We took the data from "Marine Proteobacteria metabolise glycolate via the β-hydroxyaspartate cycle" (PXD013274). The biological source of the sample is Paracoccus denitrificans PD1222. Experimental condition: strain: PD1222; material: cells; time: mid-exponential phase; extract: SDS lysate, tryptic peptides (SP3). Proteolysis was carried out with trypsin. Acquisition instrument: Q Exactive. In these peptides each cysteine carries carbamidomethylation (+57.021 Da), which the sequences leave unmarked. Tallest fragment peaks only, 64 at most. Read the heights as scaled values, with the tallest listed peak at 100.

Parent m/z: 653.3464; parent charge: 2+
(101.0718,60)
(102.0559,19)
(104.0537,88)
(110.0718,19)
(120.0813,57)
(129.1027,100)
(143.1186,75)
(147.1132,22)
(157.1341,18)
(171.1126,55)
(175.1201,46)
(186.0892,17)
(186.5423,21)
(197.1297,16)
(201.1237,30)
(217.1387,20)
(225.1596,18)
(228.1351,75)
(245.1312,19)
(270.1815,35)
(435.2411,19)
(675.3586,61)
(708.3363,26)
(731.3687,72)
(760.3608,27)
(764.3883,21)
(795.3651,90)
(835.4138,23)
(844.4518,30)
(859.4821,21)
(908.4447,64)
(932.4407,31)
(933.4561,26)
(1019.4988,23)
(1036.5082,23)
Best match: GLVQLSTGDM(+15.99)LR, confident
Mods: oxidation on M10; Molecular formula: C54H96N16O19S; Theoretical neutral mass: 1304.6758 Da; Share of listed intensity explained: 50%; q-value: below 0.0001; Protein: Adenylate kinase (adk, A1B049); Location: 27-38; Observed mass: 1304.678 Da; Order not shown by the fragments: G1-L2, T7-D9, M10-L11
Fragment matches: 175.12 (y1+); 435.24 (y3+); 708.34 (y6+); 795.37 (y7+); 908.44 (y8+); 1036.51 (y9+); 171.11 (b2+); 270.18 (b3+); 731.37 (y7-CH4SO+); 844.45 (y8-CH4SO+); 143.12 (a2+); 101.07 (Q immonium); 104.05 (M immonium)